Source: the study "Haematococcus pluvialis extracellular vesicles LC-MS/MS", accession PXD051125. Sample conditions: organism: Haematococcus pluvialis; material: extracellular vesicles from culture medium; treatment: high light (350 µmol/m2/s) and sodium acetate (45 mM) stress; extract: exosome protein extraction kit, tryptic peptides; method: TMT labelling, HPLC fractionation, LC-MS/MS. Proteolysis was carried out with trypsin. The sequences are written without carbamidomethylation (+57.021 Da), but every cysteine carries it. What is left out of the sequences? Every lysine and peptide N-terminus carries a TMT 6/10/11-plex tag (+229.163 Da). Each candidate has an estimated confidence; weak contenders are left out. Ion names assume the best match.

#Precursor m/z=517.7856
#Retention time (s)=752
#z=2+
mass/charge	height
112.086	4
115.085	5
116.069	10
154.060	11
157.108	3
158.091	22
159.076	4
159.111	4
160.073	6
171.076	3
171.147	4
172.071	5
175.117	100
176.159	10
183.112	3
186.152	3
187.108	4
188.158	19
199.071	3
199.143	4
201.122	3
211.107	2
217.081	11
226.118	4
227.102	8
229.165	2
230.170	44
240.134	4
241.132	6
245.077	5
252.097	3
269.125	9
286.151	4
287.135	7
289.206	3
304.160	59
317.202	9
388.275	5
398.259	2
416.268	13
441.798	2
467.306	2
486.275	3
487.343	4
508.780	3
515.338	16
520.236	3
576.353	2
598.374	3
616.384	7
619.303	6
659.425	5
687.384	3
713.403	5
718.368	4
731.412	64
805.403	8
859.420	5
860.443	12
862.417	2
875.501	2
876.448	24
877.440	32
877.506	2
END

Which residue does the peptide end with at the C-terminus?
R, arginine.

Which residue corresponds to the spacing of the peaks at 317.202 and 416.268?
The gap amounts to 99.066; the matching residue is valine (V) at residue mass 99.068.

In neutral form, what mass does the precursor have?
Evaluating 2 × (m/z − 1.00728) gives 1033.557 Da.

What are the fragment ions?
y1	175.117
y2	304.160
y4	520.236
y5	619.303
y6	718.368
b1	317.202
b2	416.268
b3	515.338
b4	616.384
b5	731.412
b6	860.443
y1-18	157.108
y1-17	158.091
y2-18	286.151
y2-17	287.135
b2-18	398.259
b4-18	598.374
b5-18	713.403
a1	289.206
a2	388.275
a3	487.343
precursor-18^2+	508.780
VV-28 internal	171.147
VT-18 internal	183.112
TD-18 internal	199.071
VV internal	199.143
VT internal	201.122
TD internal	217.081
DE internal	245.077
Imm-R-17	112.086
cleaved tag	230.170

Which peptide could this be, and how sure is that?
SVVTDER
Posterior probability: 0.99

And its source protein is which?
Aldehyde-alcohol dehydrogenase (HaLaN_12952, A0A699ZL60, Haematococcus lacustris), residues 841 to 847; the same sequence is also encoded elsewhere (other genes: 2).

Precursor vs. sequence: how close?
The mass error is -3.9 ppm, as the calculated m/z is 517.7876.

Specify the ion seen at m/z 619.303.
m/z 619.303 represents y5, namely the last 5 residues (VTDER), charge 1+.